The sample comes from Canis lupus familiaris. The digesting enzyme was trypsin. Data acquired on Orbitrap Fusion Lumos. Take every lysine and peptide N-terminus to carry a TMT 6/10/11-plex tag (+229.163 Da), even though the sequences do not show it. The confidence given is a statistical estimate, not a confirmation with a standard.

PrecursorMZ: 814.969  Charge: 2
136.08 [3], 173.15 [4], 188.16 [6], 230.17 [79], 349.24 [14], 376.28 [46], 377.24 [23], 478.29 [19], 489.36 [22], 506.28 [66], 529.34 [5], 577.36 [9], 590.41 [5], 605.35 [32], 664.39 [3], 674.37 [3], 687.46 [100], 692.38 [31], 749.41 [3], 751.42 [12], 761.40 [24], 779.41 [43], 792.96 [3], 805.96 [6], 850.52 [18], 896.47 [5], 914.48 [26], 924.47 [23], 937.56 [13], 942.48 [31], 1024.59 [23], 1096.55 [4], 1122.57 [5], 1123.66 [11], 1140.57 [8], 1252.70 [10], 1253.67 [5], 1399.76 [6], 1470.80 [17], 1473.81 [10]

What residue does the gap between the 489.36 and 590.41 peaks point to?
Between the peaks lies a gap of 101.05, matching threonine (T), for which the residue mass is 101.05.

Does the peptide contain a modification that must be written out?
No, there is none to report.

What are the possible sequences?
FEVSSYPTLK (99%)

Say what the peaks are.
- immonium Y, 136.08
- tag ion, 230.17
- a(1), 349.24
- y(1), 376.28
- b(1), 377.24
- a(2), 478.29
- y(2), 489.36
- b(2), 506.28
- a(3), 577.36
- y(3), 590.41
- b(3), 605.35
- a(4), 664.39
- b(4)-H2O, 674.37
- y(4), 687.46
- b(4), 692.38
- a(5), 751.42
- b(5)-H2O, 761.40
- b(5), 779.41
- prec-H2O++, 805.96
- y(5), 850.52
- a(6), 914.48
- b(6)-H2O, 924.47
- y(6), 937.56
- b(6), 942.48
- y(7), 1024.59
- b(8)-H2O, 1122.57
- y(8), 1123.66
- b(8), 1140.57
- y(9), 1252.70
- b(9), 1253.67

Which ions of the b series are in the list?
b1, b2, b3, b4, b5, b6, b8 and b9.